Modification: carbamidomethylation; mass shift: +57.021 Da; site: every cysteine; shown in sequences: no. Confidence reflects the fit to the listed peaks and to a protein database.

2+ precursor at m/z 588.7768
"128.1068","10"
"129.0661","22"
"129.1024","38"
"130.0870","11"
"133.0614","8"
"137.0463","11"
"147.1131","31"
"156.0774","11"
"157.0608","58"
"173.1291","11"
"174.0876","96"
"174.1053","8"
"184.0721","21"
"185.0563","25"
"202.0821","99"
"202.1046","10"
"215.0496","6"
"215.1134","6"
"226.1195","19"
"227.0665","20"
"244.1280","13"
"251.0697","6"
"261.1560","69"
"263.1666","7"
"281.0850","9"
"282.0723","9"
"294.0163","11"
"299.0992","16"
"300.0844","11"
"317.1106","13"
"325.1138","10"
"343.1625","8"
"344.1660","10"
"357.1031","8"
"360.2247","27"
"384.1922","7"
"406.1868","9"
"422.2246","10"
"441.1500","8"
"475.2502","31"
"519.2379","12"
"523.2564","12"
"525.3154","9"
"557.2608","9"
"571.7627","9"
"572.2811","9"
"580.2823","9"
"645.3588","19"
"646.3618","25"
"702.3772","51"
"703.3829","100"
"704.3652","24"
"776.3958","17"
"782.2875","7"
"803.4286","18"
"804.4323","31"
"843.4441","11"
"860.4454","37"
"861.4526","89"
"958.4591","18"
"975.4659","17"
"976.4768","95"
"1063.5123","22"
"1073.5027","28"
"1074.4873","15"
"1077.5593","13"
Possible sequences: {"NSDGTGGIDVNK": "99%"}
PTMs: none; Chemical formula: C46H77N15O21; Theoretical neutral mass: 1175.5418 Da; Error: -2.4 ppm; Share of listed intensity explained: 45%; Protein match: DNA, SC038 (AO090038000518, Q2U2B9); Protein positions: 86-97; Protein's organism: Aspergillus oryzae; Order not fixed by the main ion series: N1-S2, G7-I8
Fragment matches: y1-H2O 129.1024 | y1-NH3 130.0870 | y1 147.1131 | a2 174.0876 | b2-H2O 184.0721 | b2-NH3 185.0563 | b2 202.0821 | y2-NH3 244.1280 | y2 261.1560 | b3-H2O 299.0992 | b3-NH3 300.0844 | b3 317.1106 | internal GGID 343.1625 | b4-NH3 357.1031 | y3 360.2247 | y4 475.2502 | y6 645.3588 | y7 702.3772 | y8 803.4286 | y9 860.4454 | y10-NH3 958.4591 | y10 975.4659

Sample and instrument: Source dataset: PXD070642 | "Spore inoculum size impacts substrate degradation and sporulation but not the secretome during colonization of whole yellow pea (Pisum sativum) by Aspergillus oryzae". Species listed for the study: Lathyrus oleraceus and Aspergillus oryzae RIB40. Conditions of this sample: material: aqueous extract of colonized pea; time: 7 days; medium: whole yellow pea (solid-state fermentation). For digestion, trypsin was used. MS instrument: Orbitrap Exploris 480.